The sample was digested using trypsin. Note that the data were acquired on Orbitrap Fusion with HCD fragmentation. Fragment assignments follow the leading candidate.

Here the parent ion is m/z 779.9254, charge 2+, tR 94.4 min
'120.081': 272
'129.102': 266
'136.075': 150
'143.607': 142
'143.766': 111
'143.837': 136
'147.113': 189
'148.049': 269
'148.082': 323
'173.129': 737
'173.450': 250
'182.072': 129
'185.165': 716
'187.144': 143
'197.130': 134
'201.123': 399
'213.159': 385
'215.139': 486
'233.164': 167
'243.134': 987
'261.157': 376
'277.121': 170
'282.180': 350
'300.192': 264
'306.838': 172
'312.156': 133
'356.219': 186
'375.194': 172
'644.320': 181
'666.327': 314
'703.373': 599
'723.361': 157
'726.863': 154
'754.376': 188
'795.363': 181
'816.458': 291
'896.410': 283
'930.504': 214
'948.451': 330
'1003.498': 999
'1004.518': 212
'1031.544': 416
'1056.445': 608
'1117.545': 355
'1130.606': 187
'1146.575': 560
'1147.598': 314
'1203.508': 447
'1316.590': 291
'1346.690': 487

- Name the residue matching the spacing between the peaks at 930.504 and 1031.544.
  Delta = 101.040; match: threonine (T) (residue mass 101.048).

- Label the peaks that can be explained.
  y1	147.113
y2	261.157
y6	703.373
y7	816.458
y8	930.504
y9	1031.544
y10	1146.575
y12	1346.690
b2	213.159
b3	300.192
y1-H2O	129.102
b3-H2O	282.180
a2	185.165

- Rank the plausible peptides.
  VLSLDTNITNQVNK (very high, 99%)

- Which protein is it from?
  DNA polymerase epsilon catalytic subunit A (POLE, Q07864), residues 2111 to 2124.

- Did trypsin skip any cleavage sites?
  Count: 0.